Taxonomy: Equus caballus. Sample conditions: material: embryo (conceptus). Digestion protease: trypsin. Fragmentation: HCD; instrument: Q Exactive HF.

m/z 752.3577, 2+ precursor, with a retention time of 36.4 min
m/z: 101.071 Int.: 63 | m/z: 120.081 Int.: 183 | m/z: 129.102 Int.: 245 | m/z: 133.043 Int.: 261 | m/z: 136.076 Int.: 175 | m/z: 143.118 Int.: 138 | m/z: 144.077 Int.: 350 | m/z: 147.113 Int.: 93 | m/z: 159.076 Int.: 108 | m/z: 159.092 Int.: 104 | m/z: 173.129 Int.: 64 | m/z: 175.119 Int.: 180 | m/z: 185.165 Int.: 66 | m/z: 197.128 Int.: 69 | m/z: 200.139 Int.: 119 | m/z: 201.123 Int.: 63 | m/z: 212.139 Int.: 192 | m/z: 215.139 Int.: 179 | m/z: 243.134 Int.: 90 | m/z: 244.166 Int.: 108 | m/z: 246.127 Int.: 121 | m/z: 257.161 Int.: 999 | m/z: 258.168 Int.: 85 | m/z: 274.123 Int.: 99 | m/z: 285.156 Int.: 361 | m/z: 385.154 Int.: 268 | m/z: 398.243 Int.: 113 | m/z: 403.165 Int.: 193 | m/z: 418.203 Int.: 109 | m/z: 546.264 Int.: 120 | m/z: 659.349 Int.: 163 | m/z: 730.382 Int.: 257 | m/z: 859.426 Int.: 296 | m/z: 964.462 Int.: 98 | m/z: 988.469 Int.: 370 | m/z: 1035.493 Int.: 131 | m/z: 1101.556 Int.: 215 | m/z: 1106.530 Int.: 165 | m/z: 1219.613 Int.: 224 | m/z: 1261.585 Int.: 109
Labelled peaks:
y_1: 175.119
y_3: 418.203
y_4: 546.264
y_5: 659.349
y_6: 730.382
y_7: 859.426
y_8: 988.469
y_9: 1101.556
y_10: 1261.585
b_2: 243.134
b_3: 403.165
b_3-18: 385.154
a_2: 215.139
imm. Q: 101.071
imm. C(cam): 133.043
Peptide: ELC[Carbamidomethyl]LEEALQNER (almost certain)
Modifications: carbamidomethylation on C3
Molecular formula: C61H102N18O24S
Theoretical neutral mass: 1502.7035 Da
Precursor mass error: -1.8 ppm
Matched intensity: 39%
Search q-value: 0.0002
Measured neutral mass: 1502.701 Da
Order not shown by the fragments: E1-L2, N10-E11